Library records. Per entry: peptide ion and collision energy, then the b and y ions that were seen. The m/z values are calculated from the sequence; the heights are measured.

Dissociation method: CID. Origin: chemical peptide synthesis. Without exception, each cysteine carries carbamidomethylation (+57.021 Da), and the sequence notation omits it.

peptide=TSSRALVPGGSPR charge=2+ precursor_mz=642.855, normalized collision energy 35
```text
272.172  6 [y2]
432.220  15 [b4]
473.247  3 [y5]
503.257  3 [b5]
505.299  3 [y10 2+]
548.815  9 [y11 2+]
570.299  100 [y6]
616.341  12 [b6]
669.368  21 [y7]
715.410  53 [b7]
782.452  21 [y8]
853.489  41 [y9]
869.484  3 [b9]
926.505  6 [b10]
1013.537  18 [b11]
1110.590  3 [b12]
```

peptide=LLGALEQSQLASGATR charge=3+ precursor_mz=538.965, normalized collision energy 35
```text
227.175  19 [b2]
281.651  3 [y6 2+]
338.193  3 [y7 2+]
347.204  8 [y3]
355.234  8 [b4]
404.225  39 [y4]
445.738  3 [y9 2+]
468.318  14 [b5]
491.257  75 [y5]
509.767  6 [y10 2+]
562.294  100 [y6]
574.289  11 [y11 2+]
597.361  14 [b6]
630.831  8 [y12 2+]
675.378  14 [y7]
694.860  78 [y14 2+]
725.419  11 [b7]
751.402  8 [y15 2+]
812.451  3 [b8]
940.510  42 [b9]
1053.594  11 [b10]
1124.631  3 [b11]
```

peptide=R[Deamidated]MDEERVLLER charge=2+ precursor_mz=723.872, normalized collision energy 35
```text
304.162  2 [y2]
393.253  4 [y6 2+]
417.246  4 [y3]
457.775  14 [y7 2+]
515.753  1 [b8 2+]
522.296  58 [y8 2+]
530.330  2 [y4]
533.202  1 [b4]
579.809  38 [y9 2+]
629.398  5 [y5]
636.816  3 [b10 2+]
645.330  100 [y10 2+]
662.245  2 [b5]
785.499  12 [y6]
818.346  1 [b6]
914.542  7 [y7]
1030.499  2 [b8]
1043.584  3 [y8]
1143.583  1 [b9]
1158.611  9 [y9]
1272.625  14 [b10]
1289.652  1 [y10]
```

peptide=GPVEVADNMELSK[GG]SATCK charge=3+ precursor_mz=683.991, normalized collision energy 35
```text
254.150  6 [b3]
307.143  3 [y2]
383.193  9 [b4]
404.703  3 [y6 2+]
408.191  7 [y3]
448.219  6 [y7 2+]
479.228  5 [y4]
482.261  12 [b5]
504.761  10 [y8 2+]
553.298  6 [b6]
566.260  17 [y5]
569.282  4 [y9 2+]
634.802  5 [y10 2+]
668.325  5 [b7]
691.824  2 [y11 2+]
742.856  1 [b13 2+]
749.337  17 [y12 2+]
782.368  4 [b8]
784.856  54 [y13 2+]
786.372  3 [b14 2+]
808.398  6 [y6]
821.891  1 [b15 2+]
834.390  100 [y14 2+]
872.415  1 [b16 2+]
895.430  14 [y7]
898.911  46 [y15 2+]
913.408  5 [b9]
948.445  23 [y16 2+]
952.430  1 [b17 2+]
1008.514  6 [y8]
1042.451  4 [b10]
1137.557  3 [y9]
1155.535  2 [b11]
```

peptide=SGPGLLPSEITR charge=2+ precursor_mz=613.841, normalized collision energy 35
```text
276.167  1 [y2]
299.135  2 [b4]
389.251  1 [y3]
412.219  17 [b5]
525.303  38 [b6]
541.814  49 [y10 2+]
570.325  3 [y11 2+]
605.325  10 [y5]
702.378  100 [y6]
815.462  54 [y7]
928.546  4 [y8]
951.515  2 [b10]
985.568  2 [y9]
```

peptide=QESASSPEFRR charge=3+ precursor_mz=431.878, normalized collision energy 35
```text
175.119  4 [y1]
239.648  25 [y3 2+]
258.108  4 [b2]
304.169  1 [y4 2+]
331.220  1 [y2]
345.140  2 [b3]
352.696  24 [y5 2+]
396.212  35 [y6 2+]
416.178  100 [b4]
439.728  65 [y7 2+]
475.246  35 [y8 2+]
478.288  2 [y3]
503.210  2 [b5]
518.762  84 [y9 2+]
560.257  4 [b10 2+]
583.283  2 [y10 2+]
687.294  1 [b7]
704.384  2 [y5]
```

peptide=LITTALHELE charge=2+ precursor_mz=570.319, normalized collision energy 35
```text
227.175  19 [b2]
261.145  2 [y2]
328.223  6 [b3]
390.187  2 [y3]
429.271  1 [b4]
440.250  4 [b8 2+]
457.235  9 [y8 2+]
496.792  14 [b9 2+]
500.308  10 [b5]
527.246  12 [y4]
613.392  6 [b6]
640.330  23 [y5]
711.367  11 [y6]
750.451  5 [b7]
812.415  15 [y7]
879.493  13 [b8]
913.463  100 [y8]
992.578  60 [b9]
1026.547  1 [y9]
```